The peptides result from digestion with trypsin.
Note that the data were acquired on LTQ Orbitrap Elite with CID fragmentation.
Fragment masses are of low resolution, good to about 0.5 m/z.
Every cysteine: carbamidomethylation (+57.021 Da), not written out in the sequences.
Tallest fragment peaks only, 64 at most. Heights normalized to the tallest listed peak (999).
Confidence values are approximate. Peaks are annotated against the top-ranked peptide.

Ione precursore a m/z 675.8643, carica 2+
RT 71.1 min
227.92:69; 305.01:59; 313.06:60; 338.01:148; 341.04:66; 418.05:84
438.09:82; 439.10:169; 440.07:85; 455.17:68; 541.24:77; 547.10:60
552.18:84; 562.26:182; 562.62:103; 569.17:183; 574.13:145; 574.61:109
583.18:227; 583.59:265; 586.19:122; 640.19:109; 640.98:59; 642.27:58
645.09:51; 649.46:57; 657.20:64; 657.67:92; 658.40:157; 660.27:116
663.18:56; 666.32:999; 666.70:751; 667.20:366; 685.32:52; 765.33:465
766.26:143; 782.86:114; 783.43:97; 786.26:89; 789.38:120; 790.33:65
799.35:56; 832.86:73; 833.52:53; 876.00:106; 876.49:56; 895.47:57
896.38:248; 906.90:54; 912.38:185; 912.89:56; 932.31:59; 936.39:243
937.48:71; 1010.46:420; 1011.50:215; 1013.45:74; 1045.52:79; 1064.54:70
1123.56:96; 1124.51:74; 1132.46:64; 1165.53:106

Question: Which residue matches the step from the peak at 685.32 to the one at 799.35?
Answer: The peaks are 114.03 apart, matching asparagine (N) with residue mass 114.04.

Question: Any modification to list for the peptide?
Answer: No modification to report.

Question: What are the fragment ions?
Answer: b_3 at 227.92, a_4 at 313.06, y_2 at 338.01, b_4 at 341.04, b_5-NH3 at 438.09, y_3 at 439.10, b_5 at 455.17, y_4 at 552.18, y_9++ at 562.26, b_6-NH3 at 569.17, b_6 at 586.19, y_11++ at 640.19, a_7 at 657.20, y_5 at 666.32, precursor-H2O++ at 666.70, b_7 at 685.32, y_6 at 765.33, y_6 isotope at 766.26, b_8 at 799.35, b_9-NH3 at 895.47, y_7 at 896.38, b_9 at 912.38, y_8 at 1010.46, y_8 isotope at 1011.50, b_10 at 1013.45, y_9 at 1123.56, y_9 isotope at 1124.51

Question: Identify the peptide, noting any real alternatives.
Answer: AGVINMVNLTYR (confident)

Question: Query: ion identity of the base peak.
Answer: m/z 666.32 corresponds to y_5, i.e. the last 5 residues (NLTYR), charge 1+.

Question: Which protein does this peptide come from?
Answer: Oxidoreductase (B5P46_27700, A0A4Q1TKM8, Rhizobium leguminosarum), residues 112 to 123; the same sequence is also encoded elsewhere (other genes: 11).

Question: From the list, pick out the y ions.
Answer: y2, y3, y4, y5, y6, y7, y8, y9 and y11.